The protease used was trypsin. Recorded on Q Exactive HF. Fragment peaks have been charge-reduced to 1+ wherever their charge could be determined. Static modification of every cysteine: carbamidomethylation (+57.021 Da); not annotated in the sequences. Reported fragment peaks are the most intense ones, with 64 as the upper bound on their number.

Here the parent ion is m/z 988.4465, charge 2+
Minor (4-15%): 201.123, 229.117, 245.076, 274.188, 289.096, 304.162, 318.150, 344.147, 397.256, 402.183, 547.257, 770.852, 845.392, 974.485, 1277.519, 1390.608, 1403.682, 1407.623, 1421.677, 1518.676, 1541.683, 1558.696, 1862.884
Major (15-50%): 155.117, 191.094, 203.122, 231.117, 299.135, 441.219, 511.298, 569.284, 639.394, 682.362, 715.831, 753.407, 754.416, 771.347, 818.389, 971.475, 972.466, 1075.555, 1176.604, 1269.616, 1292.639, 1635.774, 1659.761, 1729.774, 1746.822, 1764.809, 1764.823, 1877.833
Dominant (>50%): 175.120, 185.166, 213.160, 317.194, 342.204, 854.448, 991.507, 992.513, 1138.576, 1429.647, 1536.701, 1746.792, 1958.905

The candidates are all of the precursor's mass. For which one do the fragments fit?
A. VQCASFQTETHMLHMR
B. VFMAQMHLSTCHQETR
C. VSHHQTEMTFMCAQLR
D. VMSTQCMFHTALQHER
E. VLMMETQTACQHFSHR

The answer is D. Matching the b and y ions to the spectrum gives 2 for A, 3 for B, 1 for C, 15 for D and 2 for E.

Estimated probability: 99%
Ion assignments:
y7	854.448
y9	1138.576
y11	1429.647
y1	175.120
y8	991.507
y10	1269.616
y4	569.284
a2	203.122
y6	753.407
b2	231.117
y5	682.362
y3	441.219
y2	304.162
b12	1407.623
b12-NH3	1390.608
b11-NH3	1277.519
y8-NH3	974.485
b3	318.150
y12-NH3²⁺	770.852
b5	547.257